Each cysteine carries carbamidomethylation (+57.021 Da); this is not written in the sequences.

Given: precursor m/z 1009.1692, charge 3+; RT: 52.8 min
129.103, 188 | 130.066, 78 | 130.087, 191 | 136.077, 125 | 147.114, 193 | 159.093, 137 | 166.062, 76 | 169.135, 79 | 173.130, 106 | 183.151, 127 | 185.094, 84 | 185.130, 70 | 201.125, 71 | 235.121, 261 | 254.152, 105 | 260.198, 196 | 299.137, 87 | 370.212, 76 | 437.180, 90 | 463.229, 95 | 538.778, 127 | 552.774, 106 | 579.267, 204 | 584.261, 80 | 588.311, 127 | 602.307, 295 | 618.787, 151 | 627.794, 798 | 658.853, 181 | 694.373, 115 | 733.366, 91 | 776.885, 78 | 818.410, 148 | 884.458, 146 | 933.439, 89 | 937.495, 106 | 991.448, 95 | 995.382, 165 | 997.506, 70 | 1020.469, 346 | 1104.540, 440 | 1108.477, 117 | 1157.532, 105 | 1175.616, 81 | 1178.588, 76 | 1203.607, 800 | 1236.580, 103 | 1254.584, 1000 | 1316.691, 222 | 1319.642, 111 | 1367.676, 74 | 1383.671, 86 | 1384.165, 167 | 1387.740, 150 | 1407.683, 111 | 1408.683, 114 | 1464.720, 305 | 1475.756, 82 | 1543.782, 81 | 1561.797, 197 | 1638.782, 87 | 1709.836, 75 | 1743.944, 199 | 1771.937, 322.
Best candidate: SLDSPRLDGYVLASSPIPHSDWNEELK
Certainty: very strong, 99%
Modified residues: none
Theoretical neutral mass: 3024.4829 Da
Mass error: +1.0 ppm
Backbone bonds with an ion: 15 of 26
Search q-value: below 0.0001
Neutral mass: 3024.486 Da
Order taken from the database: S1-L2, D3-D8, G9-Y10, W22-E25
Annotation: 129.103 y1-18, 130.087 y1-17, 136.077 Imm-Y, 147.114 y1, 159.093 Imm-W, 173.130 a2, 185.094 internal SP, 185.130 internal LA, 201.125 b2, 235.121 internal PH, 260.198 y2, 437.180 internal PHSD, 552.774 b10^2+, 579.267 y9^2+, 602.307 b11^2+, 618.787 y10-18^2+, 627.794 y10^2+, 658.853 b12^2+, 694.373 b13^2+, 818.410 y6, 884.458 b8, 933.439 y7, 1020.469 y8, 1104.540 b10, 1157.532 y9, 1175.616 a11, 1203.607 b11, 1236.580 y10-18, 1254.584 y10, 1316.691 b12, 1367.676 y11, 1383.671 b25^2+, 1384.165 b25^2+ M+1, 1387.740 b13, 1464.720 y12, 1543.782 b15-18, 1561.797 b15, 1638.782 y14, 1709.836 y15, 1743.944 a17, 1771.937 b17

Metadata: For digestion, trypsin was used. The measurements used Orbitrap Exploris 480 as the mass spectrometer and HCD for fragmentation.